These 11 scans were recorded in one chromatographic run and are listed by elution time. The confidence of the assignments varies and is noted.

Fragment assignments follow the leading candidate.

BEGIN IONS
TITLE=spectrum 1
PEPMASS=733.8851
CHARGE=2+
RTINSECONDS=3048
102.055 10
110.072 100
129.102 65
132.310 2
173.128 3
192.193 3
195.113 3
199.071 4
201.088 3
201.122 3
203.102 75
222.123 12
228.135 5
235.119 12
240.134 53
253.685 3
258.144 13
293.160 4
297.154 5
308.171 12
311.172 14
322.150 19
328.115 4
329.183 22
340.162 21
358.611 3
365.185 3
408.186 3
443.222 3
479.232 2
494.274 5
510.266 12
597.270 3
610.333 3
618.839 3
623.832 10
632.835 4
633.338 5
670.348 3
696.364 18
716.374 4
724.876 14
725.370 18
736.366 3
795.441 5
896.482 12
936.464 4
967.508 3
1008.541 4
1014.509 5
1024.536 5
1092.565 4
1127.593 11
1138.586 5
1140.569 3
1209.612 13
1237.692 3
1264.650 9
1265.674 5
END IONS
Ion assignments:
mz,ion
203.10,y2 +PS
340.16,y3 +H
510.27,y5 +GI
696.36,y7 +SV
795.44,y8 +V
896.48,y9 +T
967.51,y10 +A
1024.54,y11 +G
1138.59,y12 +N
1209.61,y13 +A
258.14,b2 +EK
329.18,b3 +A
443.22,b4 +N
1014.51,b11
1127.59,b12 +I
1264.65,b13 +H
632.84,b13^2
322.15,y3-H2O
240.13,b2-H2O
311.17,b3-H2O
623.83,b13-H2O^2
102.06,a1
724.88,precursor-H2O^2
725.37,precursor-NH3^2
173.13,internal TV-CO
201.12,internal TV
235.12,internal HP
308.17,internal GIH
110.07,imm(H)
633.34,b13^2 iso1
Plausible peptides:
1. EKANGATVSVGIHPS - high, 99%
Precursor error: +2.1 ppm | Organism: Nematostella vectensis

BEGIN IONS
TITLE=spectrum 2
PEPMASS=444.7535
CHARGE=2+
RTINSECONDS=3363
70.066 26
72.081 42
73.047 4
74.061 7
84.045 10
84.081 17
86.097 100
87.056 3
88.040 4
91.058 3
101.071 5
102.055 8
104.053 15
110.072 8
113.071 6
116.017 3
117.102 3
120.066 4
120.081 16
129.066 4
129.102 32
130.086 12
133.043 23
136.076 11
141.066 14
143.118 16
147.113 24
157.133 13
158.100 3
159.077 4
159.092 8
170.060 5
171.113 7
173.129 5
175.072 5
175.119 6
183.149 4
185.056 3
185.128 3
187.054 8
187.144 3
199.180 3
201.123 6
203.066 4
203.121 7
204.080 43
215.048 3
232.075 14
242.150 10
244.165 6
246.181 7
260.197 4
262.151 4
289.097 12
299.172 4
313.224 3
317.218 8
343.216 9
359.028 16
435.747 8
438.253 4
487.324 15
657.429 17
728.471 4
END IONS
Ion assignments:
mz,ion
147.11,y1 +K
246.18,y2 +V
317.22,y3 +A
487.32,y5 +GI
244.17,y5^2
657.43,y7 +GI
728.47,y8 +A
232.08,b2 +C(cam)A
289.10,b3 +G
129.10,y1-H2O
130.09,y1-NH3
133.04,a1
204.08,a2
435.75,precursor-H2O^2
101.07,internal AG-CO
129.07,internal AG
143.12,internal GI-CO
157.13,internal IA-CO
171.11,internal GI
185.13,internal IA
242.15,internal AGI
299.17,internal AGIG
72.08,imm(V)
84.08,imm(K-NH3)
86.10,imm(L/I)
Plausible peptides:
1. C(cam)AGIGIAVK - high, 99%
Precursor error: +2.9 ppm | Organism: Nematostella vectensis

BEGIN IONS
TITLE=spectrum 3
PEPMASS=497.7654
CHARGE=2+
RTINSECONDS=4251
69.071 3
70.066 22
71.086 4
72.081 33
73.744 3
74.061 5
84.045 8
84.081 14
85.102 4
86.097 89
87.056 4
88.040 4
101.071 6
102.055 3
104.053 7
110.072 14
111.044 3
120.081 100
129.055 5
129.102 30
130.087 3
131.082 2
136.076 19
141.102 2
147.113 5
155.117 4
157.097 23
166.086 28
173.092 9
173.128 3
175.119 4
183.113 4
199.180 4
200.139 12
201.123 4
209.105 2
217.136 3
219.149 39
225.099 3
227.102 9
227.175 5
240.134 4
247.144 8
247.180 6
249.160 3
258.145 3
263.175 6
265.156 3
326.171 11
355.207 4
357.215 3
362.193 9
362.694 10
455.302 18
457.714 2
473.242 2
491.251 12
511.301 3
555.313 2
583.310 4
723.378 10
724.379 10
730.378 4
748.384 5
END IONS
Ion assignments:
mz,ion
166.09,y1 +F
265.16,y2 +V
491.25,y4 +PE
748.38,y6 +EK
247.14,b2 +FV
730.38,b6
473.24,y4-H2O
219.15,a2
326.17,internal PEV
357.22,internal VEK
70.07,imm(P)
72.08,imm(V)
84.05,imm(E-H2O)
84.08,imm(K-NH3)
102.06,imm(E)
120.08,imm(F)
Plausible peptides:
1. FVEKPEVF - very low, 30%

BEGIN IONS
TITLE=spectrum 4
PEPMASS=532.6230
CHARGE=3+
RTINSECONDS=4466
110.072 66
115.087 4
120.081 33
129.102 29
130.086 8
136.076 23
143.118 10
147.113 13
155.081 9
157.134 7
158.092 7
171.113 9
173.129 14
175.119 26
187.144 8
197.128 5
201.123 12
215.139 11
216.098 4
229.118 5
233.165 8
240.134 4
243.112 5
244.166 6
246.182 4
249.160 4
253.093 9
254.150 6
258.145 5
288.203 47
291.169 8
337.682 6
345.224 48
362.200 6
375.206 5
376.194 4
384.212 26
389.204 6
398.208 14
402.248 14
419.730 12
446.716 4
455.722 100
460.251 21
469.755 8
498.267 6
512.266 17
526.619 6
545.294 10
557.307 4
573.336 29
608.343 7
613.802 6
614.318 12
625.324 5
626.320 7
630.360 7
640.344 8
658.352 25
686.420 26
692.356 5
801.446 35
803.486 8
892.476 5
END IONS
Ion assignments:
mz,ion
175.12,y1 +R
288.20,y2 +L
345.22,y3 +G
460.25,y4 +D
573.34,y5 +L
686.42,y6 +L
801.45,y7 +D
469.76,y8^2 +H
557.31,b5
658.35,b6 +T
398.21,b7^2 +H
455.72,b8^2 +D
512.27,b9^2 +L
626.32,b11^2 +LD
158.09,y1-NH3
640.34,b6-H2O
389.20,b7-H2O^2
446.72,b8-H2O^2
157.13,a2
630.36,a6
526.62,precursor-H2O^3
143.12,internal GL-CO
171.11,internal GL
201.12,internal DL-CO
229.12,internal DL
253.09,internal HD
110.07,imm(H)
Plausible peptides:
1. ALRDTTHDLLDGLR - high, 99%
Precursor error: +2.8 ppm

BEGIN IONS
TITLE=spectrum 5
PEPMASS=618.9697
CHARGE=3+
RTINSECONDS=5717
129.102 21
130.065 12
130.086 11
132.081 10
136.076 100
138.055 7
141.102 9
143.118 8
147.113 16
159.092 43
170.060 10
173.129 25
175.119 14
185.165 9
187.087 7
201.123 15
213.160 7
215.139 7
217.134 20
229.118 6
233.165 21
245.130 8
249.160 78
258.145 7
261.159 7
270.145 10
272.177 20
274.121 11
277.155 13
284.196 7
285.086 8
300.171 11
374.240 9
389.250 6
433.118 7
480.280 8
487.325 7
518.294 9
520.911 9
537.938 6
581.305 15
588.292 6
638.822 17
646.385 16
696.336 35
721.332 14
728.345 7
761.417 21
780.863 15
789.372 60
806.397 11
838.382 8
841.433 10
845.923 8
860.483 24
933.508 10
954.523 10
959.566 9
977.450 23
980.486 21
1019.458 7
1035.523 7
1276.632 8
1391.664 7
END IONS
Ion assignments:
mz,ion
175.12,y1 +R
389.25,y3 +IT
518.29,y4 +E
646.39,y5 +K
761.42,y6 +D
860.48,y7 +V
480.28,y8^2 +V
581.31,y10^2 +SD
1276.63,y11 +D
638.82,y11^2
1391.66,y12 +D
696.34,y12^2
789.37,y13^2 +W
845.92,y14^2 +L
277.16,b2 +YL
780.86,b13-H2O^2
249.16,a2
215.14,internal IT
258.15,internal KE
272.18,internal LW-CO
300.17,internal LW
433.12,internal DDSD
136.08,imm(Y)
159.09,imm(W)
Plausible peptides:
1. YLWDDSDVVDKEITR selected as M+1 - high, 99%
Organism: Nematostella vectensis

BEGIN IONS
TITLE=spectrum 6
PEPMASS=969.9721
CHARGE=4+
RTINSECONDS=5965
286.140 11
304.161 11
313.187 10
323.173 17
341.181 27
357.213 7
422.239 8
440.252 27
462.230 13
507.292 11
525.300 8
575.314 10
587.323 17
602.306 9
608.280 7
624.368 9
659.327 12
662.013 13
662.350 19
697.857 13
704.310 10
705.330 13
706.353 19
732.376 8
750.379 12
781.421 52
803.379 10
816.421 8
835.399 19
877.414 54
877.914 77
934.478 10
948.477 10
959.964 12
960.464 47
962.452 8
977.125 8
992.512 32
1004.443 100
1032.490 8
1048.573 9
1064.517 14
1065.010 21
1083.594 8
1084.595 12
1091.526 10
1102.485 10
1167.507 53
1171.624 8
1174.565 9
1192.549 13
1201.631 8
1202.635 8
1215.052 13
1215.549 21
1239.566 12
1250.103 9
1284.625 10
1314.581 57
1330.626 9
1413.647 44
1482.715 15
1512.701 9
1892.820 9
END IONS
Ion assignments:
mz,ion
462.23,y4
575.31,y5 +L
706.35,y6 +M
835.40,y7 +E
948.48,y8 +L
1192.55,y10 +DE
1892.82,y16
1215.05,y21^2
1032.49,y27^3
781.42,b7
992.51,b9 +PN
662.01,b18^3
1512.70,b27-NH3^2
662.35,b18^3 iso1
1215.55,y21^2 iso1
Plausible peptides:
1. LRPGEIDPNPETKPARPDPIDMDEDELEMLSEAR selected as M+1 - fairly high, 90%
Organism: Nematostella vectensis

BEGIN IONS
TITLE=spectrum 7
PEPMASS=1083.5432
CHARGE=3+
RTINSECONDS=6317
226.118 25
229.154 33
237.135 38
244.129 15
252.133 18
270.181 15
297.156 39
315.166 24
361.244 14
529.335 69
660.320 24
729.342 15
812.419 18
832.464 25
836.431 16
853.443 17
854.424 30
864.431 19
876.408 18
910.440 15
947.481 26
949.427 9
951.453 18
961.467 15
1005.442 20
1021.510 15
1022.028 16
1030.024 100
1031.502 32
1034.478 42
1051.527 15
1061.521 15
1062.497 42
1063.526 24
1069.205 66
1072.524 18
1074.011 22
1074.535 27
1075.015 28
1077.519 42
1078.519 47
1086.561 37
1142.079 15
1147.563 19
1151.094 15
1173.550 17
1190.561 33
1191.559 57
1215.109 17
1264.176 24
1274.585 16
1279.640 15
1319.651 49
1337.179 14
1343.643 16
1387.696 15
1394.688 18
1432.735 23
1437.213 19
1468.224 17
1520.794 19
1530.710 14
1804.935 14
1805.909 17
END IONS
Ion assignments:
mz,ion
361.24,y3 +TLK
529.34,y5 +PA
832.46,y8 +MAT
947.48,y9 +D
1062.50,y10 +D
1191.56,y11 +E
1319.65,y12 +K
660.32,y12^2
1432.74,y13 +I
1030.02,y19^2
1086.56,y20^2 +L
1215.11,y22^2 +EQ
1031.50,y28^3
244.13,b2 +(carb)-IS
315.17,b3 +A
949.43,b8
1190.56,b10 +QL
1274.59,b22^2
1021.51,y19-NH3^2
1142.08,y21-NH3^2
226.12,b2-H2O
297.16,b3-H2O
1173.55,b10-NH3
1077.52,precursor-H2O^3
Plausible peptides:
1. (carb)-ISAFDDKEQLPSQNSLIKEDDMATPATLK - medium, 80%

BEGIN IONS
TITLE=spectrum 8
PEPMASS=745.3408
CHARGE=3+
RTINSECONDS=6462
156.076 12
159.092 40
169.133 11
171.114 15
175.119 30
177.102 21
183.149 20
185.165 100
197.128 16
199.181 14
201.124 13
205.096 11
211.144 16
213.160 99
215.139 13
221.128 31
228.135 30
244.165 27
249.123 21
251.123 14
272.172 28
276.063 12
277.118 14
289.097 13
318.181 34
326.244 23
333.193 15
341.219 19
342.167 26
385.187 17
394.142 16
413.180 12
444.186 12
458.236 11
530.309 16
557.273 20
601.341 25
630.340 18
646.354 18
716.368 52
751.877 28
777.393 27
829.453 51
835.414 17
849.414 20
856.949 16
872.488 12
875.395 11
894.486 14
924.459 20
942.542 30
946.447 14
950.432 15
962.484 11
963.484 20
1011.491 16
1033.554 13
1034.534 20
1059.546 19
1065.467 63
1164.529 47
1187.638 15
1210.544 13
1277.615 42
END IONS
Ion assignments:
mz,ion
175.12,y1 +R
530.31,y5
601.34,y6 +A
716.37,y7 +D
829.45,y8 +I
942.54,y9 +L
289.10,b3 +GAC(cam)
Plausible peptides:
1. GAC(cam)DPDSENMNVLIDAAQGVR selected as M+2 - fairly high, 85%
Organism: Nematostella vectensis

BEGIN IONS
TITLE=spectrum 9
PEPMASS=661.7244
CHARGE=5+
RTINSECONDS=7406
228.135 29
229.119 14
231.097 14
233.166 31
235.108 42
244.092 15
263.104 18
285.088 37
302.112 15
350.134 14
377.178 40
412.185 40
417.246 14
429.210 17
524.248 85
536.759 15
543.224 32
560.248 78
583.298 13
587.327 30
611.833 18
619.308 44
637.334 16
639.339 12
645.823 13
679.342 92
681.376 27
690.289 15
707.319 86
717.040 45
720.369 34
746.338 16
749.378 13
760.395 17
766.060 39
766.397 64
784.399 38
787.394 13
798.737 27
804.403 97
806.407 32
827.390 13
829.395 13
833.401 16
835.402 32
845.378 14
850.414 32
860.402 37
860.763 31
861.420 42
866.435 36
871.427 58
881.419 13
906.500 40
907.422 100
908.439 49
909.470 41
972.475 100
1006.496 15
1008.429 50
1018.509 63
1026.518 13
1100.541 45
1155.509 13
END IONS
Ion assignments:
mz,ion
377.18,y3 +SDR
524.25,y4 +F
637.33,y5 +L
784.40,y6 +F
871.43,y7 +S
972.48,y8 +T
1100.54,y9 +Q
619.31,y10^2 +H
833.40,y14^2
1018.51,y17^2 +TLR
679.34,y17^3
717.04,y18^3 +I
766.06,y19^3 +F
804.40,y20^3 +D
866.44,y21^3 +W
244.09,b2 +QD
766.40,y6-H2O
231.10,internal ET
235.11,internal SF
263.10,internal DF
302.11,internal WD
350.13,internal FSD
Plausible peptides:
1. QDANMFWDFITLRPETTHQTSFLFSDR selected as M+1 - medium, 80%
2. QDAN(deam)MFWDFITLRPETTHQTSFLFSDR - very low, 5%
The 1 Da shift has two readings: isotope or deamidation.
Organism: Nematostella vectensis

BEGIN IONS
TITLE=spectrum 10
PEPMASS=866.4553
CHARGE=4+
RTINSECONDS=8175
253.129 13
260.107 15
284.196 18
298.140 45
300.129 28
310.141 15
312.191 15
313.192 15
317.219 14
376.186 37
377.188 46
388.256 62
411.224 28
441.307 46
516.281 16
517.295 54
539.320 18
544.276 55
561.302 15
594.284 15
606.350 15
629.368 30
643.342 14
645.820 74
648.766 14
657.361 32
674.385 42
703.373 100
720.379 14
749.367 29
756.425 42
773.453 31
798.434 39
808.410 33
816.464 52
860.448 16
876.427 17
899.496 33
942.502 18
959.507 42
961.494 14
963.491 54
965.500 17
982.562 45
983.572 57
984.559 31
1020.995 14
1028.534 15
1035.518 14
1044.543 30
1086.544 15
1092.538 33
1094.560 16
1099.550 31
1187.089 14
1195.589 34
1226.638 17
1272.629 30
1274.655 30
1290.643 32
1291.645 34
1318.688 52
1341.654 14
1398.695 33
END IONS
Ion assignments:
mz,ion
317.22,y3 +GIK
388.26,y4 +A
517.30,y5 +E
703.37,y6 +W
816.46,y7 +L
963.49,y8 +M(ox)
1092.54,y9 +E
1290.64,y11 +PT
645.82,y11^2
965.50,y17^2
1044.54,y19^2 +GT
284.20,b3 +LGL
561.30,b5 +YN
674.39,b6 +L
773.45,b7 +V
959.51,b9 +GE
1274.66,b12 +ISD
899.50,y8-CH4SO
1028.53,y9-CH4SO
1226.64,y11-CH4SO
1272.63,y11-H2O
1035.52,y19-H2O^2
544.28,b5-NH3
657.36,b6-NH3
756.43,b7-NH3
942.50,b9-NH3
298.14,internal AEP
411.22,internal PIAE
1291.65,y11 iso1
Plausible peptides:
1. LGLYNLVGEISDVGTTKPIAEPTEM(ox)LWEAGIK selected as M+2 - high, 99%
Organism: Nematostella vectensis

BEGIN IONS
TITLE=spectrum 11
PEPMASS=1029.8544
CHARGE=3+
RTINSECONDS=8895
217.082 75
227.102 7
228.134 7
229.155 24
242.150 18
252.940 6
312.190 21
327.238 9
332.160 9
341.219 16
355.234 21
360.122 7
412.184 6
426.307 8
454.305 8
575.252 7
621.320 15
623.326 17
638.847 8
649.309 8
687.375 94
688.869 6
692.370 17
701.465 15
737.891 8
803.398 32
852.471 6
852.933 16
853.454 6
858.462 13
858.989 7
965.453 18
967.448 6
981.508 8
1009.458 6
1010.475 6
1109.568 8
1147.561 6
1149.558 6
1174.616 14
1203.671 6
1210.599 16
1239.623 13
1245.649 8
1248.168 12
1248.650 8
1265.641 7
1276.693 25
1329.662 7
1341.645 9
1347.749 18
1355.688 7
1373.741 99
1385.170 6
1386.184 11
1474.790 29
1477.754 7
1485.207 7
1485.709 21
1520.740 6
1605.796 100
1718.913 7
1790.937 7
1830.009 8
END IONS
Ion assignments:
mz,ion
701.47,y6
1276.69,y11
638.85,y11^2
1373.74,y12 +P
687.38,y12^2
1474.79,y13 +T
1718.91,y15 +LM
217.08,b2 +SE
412.18,b5-H2O
Plausible peptides:
1. SEVGGYFEDTVIALMTPPAEYDATLLRK selected as M+1 - fairly high, 90%
Organism: Nematostella vectensis

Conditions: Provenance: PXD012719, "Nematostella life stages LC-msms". Derived from Nematostella vectensis. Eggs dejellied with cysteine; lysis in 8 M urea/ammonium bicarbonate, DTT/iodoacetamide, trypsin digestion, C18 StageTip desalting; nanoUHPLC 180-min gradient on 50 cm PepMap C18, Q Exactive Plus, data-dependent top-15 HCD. Protease used: trypsin. Precursor fragmentation: HCD.